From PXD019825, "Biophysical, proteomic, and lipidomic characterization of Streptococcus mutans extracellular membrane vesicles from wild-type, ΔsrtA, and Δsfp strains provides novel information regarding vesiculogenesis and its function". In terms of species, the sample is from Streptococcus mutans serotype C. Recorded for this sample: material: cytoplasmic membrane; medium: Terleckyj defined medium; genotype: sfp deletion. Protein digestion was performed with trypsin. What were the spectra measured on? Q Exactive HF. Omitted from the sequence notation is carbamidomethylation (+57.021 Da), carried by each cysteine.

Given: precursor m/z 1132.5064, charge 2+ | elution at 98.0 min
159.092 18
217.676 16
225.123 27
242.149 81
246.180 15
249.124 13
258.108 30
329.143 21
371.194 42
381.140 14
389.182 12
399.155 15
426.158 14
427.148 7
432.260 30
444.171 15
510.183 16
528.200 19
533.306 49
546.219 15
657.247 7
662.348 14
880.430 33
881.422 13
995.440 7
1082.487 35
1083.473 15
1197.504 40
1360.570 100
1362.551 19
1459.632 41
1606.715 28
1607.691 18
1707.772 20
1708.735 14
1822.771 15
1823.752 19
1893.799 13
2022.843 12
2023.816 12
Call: IQEADTFVYDSDSMETWVK
Posterior probability: 0.99
Chemical formula: C100H146N22O36S; Calculated mass: 2262.9991 Da; Precursor error: -0.4 ppm; Cleavages seen: 15 of 18; From protein: Zinc ABC transporter substrate-binding protein AdcA (IGS65_001820, A0AAX1K462); Position in protein: 82-100; Species: Streptococcus mutans; Residues whose order the peaks leave open: I1-Q2, S13-M14, V18-K19
Fragment ions: imm(W) (159.09), b2-NH3 (225.12), b2 (242.15), y2 (246.18), int(TF) (249.12), int(QE) (258.11), int(QEA) (329.14), b3 (371.19), y3 (432.26), int(QEAD) (444.17), y4 (533.31), y5 (662.35), y7 (880.43), y8 (995.44), y9 (1082.49), y10 (1197.50), y11 (1360.57), y12 (1459.63), y13 (1606.72), y14 (1707.77), y15 (1822.77), y16 (1893.80), y17 (2022.84)